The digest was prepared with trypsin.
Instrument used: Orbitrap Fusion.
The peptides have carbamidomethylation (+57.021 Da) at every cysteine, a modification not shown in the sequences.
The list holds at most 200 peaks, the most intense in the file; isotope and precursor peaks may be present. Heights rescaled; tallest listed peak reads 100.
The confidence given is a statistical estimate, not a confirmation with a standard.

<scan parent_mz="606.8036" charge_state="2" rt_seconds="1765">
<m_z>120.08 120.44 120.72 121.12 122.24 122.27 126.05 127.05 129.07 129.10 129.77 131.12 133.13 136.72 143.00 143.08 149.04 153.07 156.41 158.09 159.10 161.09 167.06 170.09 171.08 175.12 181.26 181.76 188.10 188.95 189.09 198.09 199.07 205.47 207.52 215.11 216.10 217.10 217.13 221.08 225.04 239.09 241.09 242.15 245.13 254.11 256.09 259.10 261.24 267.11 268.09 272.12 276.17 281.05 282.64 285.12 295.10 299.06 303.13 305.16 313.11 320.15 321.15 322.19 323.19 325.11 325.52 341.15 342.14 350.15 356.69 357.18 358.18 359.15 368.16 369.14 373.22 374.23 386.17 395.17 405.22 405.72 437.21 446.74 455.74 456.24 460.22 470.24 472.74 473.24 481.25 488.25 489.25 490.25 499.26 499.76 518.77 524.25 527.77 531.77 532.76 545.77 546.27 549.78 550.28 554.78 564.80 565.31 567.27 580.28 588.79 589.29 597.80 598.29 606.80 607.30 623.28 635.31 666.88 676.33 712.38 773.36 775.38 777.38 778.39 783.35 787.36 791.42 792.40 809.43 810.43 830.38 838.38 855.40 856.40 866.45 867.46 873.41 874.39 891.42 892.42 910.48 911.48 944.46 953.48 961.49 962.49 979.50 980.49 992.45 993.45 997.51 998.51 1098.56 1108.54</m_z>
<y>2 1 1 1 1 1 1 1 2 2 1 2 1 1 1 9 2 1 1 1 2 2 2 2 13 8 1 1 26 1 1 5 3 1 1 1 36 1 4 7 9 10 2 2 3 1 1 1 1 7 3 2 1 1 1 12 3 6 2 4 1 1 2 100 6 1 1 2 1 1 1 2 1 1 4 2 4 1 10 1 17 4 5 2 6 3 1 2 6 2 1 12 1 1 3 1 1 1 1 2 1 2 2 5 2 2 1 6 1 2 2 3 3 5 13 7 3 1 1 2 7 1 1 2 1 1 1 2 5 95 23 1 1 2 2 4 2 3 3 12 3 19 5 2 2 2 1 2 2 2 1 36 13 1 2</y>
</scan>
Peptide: NTSTPFKDFR
How sure: almost certain, 99%
Mods: none | Theoretical neutral mass: 1211.5935 Da | Error: -0.7 ppm | Intensity explained: 75% | Cleavages seen: 9 of 9 | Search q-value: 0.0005
Interpreted peaks: y1 (175.12) | y2 (322.19) | y3 (437.21) | y4 (565.31) | y5 (712.38) | y5^2 (356.69) | y6 (809.43) | y6^2 (405.22) | y7 (910.48) | y7^2 (455.74) | y8 (997.51) | y8^2 (499.26) | y9 (1098.56) | y9^2 (549.78) | b2 (216.10) | b3 (303.13) | b8 (891.42) | y1-17 (158.09) | y2-17 (305.16) | y6-18 (791.42) | y6-17 (792.40) | y7-18^2 (446.74) | y8-18 (979.50) | y8-17 (980.49) | b2-18 (198.09) | b2-17 (199.07) | b3-18 (285.12) | b4-18 (386.17) | b8-18 (873.41) | b8-17 (874.39) | a2 (188.10) | prec-18^2 (597.80) | prec-17^2 (598.29) | prec^2 (606.80) | internal TS-28 (161.09) | internal TS-18 (171.08) | internal TS (189.09) | internal PF-28 (217.13) | internal PF (245.13) | internal FK (276.17) | internal PFK (373.22) | internal PFKD (488.25) | immonium F (120.08) | b2 13C (217.10) | y2 13C (323.19) | internal PFK 13C (374.23) | y6^2 13C (405.72) | y7^2 13C (456.24) | internal PFKD 13C (489.25) | y8^2 13C (499.76) | y9^2 13C (550.28) | prec^2 13C (607.30) | y6 13C (810.43) | b8 13C (892.42) | y7 13C (911.48) | y8 13C (998.51)